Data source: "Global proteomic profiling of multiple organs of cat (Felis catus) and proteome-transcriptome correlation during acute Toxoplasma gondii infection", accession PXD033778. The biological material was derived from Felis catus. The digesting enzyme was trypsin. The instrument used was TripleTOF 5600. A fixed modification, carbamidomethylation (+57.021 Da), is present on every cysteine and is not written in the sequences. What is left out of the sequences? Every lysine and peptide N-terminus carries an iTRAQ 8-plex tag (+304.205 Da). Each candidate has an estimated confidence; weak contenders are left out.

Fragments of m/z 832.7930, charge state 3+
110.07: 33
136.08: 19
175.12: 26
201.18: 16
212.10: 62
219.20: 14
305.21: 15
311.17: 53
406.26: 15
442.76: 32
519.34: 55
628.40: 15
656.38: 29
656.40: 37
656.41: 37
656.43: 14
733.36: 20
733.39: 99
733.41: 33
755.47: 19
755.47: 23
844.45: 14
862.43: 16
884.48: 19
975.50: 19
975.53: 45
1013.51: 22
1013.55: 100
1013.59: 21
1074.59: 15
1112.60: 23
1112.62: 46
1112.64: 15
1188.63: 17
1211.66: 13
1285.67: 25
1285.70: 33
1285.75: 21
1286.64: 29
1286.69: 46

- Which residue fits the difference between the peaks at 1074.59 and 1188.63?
  They sit 114.04 apart, and that matches asparagine (N) (residue mass 114.04).

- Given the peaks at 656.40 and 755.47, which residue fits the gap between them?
  The residue matching the gap of 99.07 is valine (V), residue mass 99.07.

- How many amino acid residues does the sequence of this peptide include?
  Length: 20 residues.

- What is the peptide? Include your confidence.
  TLHVEEVVPNVIEPSFGLGR
Reliability: 0.99
Next best: nothing close

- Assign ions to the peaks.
  175.12	y1
733.39	y7
862.43	y8
975.53	y9
1074.59	y10
1188.63	y11
1285.70	y12
406.26	b1
519.34	b2
656.40	b3
755.47	b4
442.76	b5²⁺
1013.55	b6
1112.62	b7
733.41	y14-H2O²⁺
628.40	a3
212.10	PN internal
305.21	cleaved tag

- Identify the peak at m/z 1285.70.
  The peak at m/z 1285.70 is the ion y12, which here means the last 12 residues (PNVIEPSFGLGR), charge 1+.